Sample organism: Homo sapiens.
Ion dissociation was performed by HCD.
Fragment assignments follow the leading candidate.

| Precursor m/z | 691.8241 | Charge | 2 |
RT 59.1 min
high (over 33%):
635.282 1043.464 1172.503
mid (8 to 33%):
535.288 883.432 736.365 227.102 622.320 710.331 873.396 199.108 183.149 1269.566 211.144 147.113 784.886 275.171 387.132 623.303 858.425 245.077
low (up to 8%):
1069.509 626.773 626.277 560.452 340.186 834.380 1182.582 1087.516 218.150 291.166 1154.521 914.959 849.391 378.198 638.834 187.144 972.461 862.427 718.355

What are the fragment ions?
147.113 (y(1)); 218.150 (y(2)); 275.171 (y(3)); 535.288 (y(5)); 622.320 (y(6)); 736.365 (y(7)); 883.432 (y(8)); 1043.464 (y(9)); 1172.503 (y(10)); 1269.566 (y(11)); 635.282 (y(11)++); 211.144 (b(2)); 340.186 (b(3)); 718.355 (y(7)-H2O); 626.277 (y(11)-H2O++); 626.773 (y(11)-NH3++); 183.149 (a(2)); 199.108 (int(PE-CO)); 227.102 (int(PE)); 387.132 (int(PEC(+57.02)))

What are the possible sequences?
LPEC(+57.02)FNSPYGAK
Reliability: 99%